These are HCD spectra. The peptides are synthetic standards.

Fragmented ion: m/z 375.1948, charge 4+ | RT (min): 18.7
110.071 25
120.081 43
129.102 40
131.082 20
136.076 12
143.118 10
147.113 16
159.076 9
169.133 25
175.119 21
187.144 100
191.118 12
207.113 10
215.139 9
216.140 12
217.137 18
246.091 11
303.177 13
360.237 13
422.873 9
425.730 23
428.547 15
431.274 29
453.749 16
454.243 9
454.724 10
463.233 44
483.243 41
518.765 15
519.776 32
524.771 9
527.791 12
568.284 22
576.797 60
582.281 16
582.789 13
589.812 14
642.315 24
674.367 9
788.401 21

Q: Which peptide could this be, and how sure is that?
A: TLMNLHNNEAGRK
Match confidence: confident, 99%

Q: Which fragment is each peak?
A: 110.071 (immonium H), 129.102 (y1-H2O), 147.113 (y1), 187.144 (a2), 215.139 (b2), 216.140 (y4 2+), 246.091 (int. MN), 360.237 (y3), 428.547 (y11 3+), 431.274 (y4), 454.724 (y8-NH3 2+), 463.233 (y8 2+), 519.776 (y9 2+), 568.284 (y10-NH3 2+), 576.797 (y10 2+), 642.315 (y11 2+), 788.401 (y7)